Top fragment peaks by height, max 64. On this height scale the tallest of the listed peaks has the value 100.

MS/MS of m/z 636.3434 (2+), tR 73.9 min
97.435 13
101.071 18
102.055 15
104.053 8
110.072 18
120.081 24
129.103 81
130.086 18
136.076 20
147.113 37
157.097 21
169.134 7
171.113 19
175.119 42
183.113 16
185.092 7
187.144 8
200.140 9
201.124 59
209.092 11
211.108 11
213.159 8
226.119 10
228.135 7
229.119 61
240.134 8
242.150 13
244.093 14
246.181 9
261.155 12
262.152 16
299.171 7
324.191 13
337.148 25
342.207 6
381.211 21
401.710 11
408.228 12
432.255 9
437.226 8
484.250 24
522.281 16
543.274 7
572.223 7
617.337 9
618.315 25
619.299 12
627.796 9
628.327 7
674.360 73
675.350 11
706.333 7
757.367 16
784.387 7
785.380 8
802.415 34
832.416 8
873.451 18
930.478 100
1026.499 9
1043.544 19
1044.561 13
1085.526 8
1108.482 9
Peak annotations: y(1) +R at 175.119, y(2) +S at 262.152, y(4) +GL at 432.255, y(6) +GQ at 617.337, y(7) +G at 674.360, y(8) +Q at 802.415, y(8)^2+ at 401.710, y(9) +A at 873.451, y(9)^2+ at 437.226, y(10) +G at 930.478, y(11) +I at 1043.544, y(11)^2+ at 522.281, b(2) +EV at 229.119, b(3) +I at 342.207, y(8)-NH3 at 785.380, b(2)-H2O at 211.108, b(3)-H2O at 324.191, b(4)-H2O at 381.211, a(1) at 102.055, a(2) at 201.124, internal IG at 171.113, internal VI at 213.159, internal IGA at 242.150, internal QGL at 299.171, imm(Q) at 101.071
Putative IDs:
1. EVIGAQGGQGLSR | confident, 99%
Modified residues: none; Monoisotopic mass: 1270.6630 Da; Protein: DDB1 and CUL4 associated factor 8 like (Dcaf8l, A2AHY8); Protein's organism: Mus musculus; Observed mass: 1270.672 Da; Order not shown by the fragments: E1-V2, G8-Q9, G10-L11

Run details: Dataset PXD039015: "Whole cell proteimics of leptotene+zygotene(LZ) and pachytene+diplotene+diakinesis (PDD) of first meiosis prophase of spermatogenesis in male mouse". organism=Mus musculus. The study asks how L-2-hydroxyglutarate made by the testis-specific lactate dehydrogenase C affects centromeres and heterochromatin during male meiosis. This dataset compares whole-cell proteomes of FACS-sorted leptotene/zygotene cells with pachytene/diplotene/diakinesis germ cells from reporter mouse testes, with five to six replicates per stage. Proteolytic enzyme: trypsin. How were the spectra acquired? On Q Exactive Plus, using HCD.